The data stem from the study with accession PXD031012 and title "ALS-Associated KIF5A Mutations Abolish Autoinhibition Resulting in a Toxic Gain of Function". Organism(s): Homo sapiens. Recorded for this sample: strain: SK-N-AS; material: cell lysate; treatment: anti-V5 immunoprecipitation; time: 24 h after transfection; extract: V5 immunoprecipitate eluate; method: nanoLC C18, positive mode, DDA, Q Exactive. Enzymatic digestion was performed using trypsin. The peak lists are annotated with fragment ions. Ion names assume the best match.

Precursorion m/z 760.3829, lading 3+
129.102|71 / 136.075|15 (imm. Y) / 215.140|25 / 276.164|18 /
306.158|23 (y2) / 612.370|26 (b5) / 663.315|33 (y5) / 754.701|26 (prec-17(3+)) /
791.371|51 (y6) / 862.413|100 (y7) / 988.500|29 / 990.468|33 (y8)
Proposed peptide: KLQEIKEQEYQAQVEEMR, 90%
Mods: none
Elemental formula: C97H159N27O34S
Error: +0.2 ppm
Share of listed intensity explained: 68%
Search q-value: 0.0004
Source protein: Citron Rho-interacting kinase (CIT, O14578)
Residues: 548-565
Measured neutral mass: 2278.127 Da
Order taken from the database: K1-I5, K6-Y10, V14-E16, M17-R18